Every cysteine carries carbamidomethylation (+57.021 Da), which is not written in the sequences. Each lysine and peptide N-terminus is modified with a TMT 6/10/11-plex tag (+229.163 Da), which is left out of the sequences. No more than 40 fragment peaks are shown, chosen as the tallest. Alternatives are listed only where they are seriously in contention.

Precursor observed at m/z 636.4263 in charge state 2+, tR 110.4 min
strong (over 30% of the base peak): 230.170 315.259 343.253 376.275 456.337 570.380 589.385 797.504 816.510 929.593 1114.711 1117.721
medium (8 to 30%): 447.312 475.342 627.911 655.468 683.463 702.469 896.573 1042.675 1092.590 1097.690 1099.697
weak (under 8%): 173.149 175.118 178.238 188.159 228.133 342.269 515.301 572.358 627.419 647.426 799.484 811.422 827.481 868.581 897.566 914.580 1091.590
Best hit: ILNINVK, confident
Elemental formula: C53[13C]8H108N12[15N]2O14
Theoretical neutral mass: 1270.8379 Da
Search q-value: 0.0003
Protein: Dehydrogenase/reductase SDR family member 4 (LOC101098145, A0ABI7ZW35)
Protein positions: 138-144
Measured neutral mass: 1270.838 Da
Order taken from the database: none
Assigned peaks: 230.170 = intact tag | 929.593 = y_6 | 343.253 = b_1 | 376.275 = y_1 | 570.380 = b_3 | 456.337 = b_2 | 816.510 = y_5 | 589.385 = y_3 | 315.259 = a_1 | 797.504 = b_5 | 627.911 = prec-NH3^2+ | 683.463 = b_4 | 475.342 = y_2 | 702.469 = y_4 | 896.573 = b_6 | 655.468 = a_4 | 799.484 = y_5-NH3 | 228.133 = int LN | 868.581 = a_6 | 627.419 = prec-H2O^2+ | 572.358 = y_3-NH3

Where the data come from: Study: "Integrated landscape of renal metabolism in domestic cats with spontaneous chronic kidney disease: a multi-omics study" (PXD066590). The specimen is from Felis catus. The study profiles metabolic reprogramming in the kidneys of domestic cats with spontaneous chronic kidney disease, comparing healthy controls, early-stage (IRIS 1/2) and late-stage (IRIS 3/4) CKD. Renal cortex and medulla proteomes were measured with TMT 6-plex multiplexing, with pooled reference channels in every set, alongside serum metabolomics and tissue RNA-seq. Sample conditions: material: kidney cortex. Proteolytic enzyme: trypsin. Spectra were acquired on Orbitrap Fusion Lumos.